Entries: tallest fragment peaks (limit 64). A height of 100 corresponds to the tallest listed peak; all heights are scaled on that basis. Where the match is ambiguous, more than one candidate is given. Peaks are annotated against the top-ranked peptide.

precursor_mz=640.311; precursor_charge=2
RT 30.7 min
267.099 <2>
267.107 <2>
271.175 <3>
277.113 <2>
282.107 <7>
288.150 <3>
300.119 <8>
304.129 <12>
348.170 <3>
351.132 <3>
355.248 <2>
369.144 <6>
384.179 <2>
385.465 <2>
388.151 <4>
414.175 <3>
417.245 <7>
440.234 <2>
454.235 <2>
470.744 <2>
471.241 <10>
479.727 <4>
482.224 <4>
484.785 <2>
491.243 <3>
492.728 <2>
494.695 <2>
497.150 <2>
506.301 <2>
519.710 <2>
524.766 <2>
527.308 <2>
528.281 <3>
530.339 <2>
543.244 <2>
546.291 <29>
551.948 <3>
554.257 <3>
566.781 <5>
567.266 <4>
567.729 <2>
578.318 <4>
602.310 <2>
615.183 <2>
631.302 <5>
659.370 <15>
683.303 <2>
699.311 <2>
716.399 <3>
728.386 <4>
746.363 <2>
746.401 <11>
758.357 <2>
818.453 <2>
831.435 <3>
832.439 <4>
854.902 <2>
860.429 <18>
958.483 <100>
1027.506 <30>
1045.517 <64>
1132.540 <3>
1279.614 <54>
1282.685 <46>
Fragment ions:
m/z 417.25: y3
m/z 546.29: y4
m/z 659.37: y5
m/z 746.40: y6
m/z 958.48: y8
m/z 1045.52: y9
m/z 1132.54: y10
m/z 566.78: y10++
m/z 271.18: y2-NH3
m/z 528.28: y4-H2O
m/z 728.39: y6-H2O
m/z 470.74: y8-H2O++
m/z 471.24: y8-NH3++
m/z 1027.51: y9-H2O
m/z 304.13: b3-H2O
m/z 631.30: prec-H2O++
m/z 1279.61: prec
m/z 282.11: int(SPD-H2O)
m/z 300.12: int(SPD)
ID: FSSPDSIEEIR
Probability: 99%
Other possibilities: n/a
Formula: C55H86N14O21; Monoisotopic mass: 1278.6092 Da; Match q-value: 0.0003; Protein: Glycosyltransferase family 1 protein (CCNA_03922, A0A0H3J1H3); Protein positions: 62-72; Protein's organism: Caulobacter vibrioides

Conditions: Species sampled: Caulobacter vibrioides NA1000. Conditions of this sample: strain: NA1000; medium: PYE. Digestion enzyme: trypsin. Spectrometer: timsTOF Pro.